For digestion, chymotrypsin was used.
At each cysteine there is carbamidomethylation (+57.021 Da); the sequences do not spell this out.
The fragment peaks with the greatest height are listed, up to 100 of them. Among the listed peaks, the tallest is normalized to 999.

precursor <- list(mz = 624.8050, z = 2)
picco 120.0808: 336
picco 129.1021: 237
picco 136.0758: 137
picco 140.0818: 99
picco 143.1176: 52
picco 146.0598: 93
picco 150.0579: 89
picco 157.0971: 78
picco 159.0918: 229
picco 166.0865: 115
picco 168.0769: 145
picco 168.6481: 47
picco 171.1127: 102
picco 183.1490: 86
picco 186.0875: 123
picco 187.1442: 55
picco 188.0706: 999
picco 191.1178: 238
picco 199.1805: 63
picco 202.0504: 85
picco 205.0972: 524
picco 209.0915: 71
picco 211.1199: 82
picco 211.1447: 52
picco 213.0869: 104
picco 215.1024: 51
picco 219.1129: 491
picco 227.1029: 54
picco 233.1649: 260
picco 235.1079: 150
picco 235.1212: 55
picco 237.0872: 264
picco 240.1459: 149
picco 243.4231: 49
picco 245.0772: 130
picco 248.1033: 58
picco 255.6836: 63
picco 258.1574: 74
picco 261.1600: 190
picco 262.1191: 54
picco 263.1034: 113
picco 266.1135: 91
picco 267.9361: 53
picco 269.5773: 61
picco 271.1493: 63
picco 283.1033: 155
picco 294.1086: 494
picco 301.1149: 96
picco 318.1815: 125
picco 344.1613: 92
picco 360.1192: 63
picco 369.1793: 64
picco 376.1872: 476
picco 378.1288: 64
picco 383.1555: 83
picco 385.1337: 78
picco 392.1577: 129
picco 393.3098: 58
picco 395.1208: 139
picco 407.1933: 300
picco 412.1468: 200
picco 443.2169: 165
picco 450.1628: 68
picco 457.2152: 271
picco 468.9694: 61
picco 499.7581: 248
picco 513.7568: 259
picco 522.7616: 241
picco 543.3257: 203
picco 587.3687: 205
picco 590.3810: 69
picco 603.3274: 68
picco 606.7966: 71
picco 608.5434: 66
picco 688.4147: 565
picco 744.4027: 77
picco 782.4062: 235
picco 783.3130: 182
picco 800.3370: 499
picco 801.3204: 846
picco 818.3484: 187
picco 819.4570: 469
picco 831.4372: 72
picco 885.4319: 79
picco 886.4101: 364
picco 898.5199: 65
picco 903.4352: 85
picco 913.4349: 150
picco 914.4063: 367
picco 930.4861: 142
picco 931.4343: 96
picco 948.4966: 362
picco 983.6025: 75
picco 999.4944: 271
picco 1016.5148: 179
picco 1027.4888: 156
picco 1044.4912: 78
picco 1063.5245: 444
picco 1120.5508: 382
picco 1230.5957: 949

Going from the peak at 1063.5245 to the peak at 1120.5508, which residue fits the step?
Delta = 57.0263; match: glycine (G) (residue mass 57.0215).

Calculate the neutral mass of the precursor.
1247.595 Da. Working: subtract the proton mass 1.00728 from the m/z, then multiply by 2.

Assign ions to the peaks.
205.0972 -> y1; 318.1815 -> y2; 587.3687 -> y4; 688.4147 -> y5; 819.4570 -> y6; 948.4966 -> y7; 1063.5245 -> y8; 1120.5508 -> y9; 186.0875 -> b2; 301.1149 -> b3; 818.3484 -> b7; 931.4343 -> b8; 522.7616 -> b9^2; 930.4861 -> y7-H2O; 168.0769 -> b2-H2O; 283.1033 -> b3-H2O; 412.1468 -> b4-H2O; 800.3370 -> b7-H2O; 801.3204 -> b7-NH3; 914.4063 -> b8-NH3; 457.2152 -> b8-H2O^2; 1027.4888 -> b9-NH3; 513.7568 -> b9-H2O^2; 903.4352 -> a8; 159.0918 -> W immonium

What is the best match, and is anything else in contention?
QGDEMTRIIW - 0.99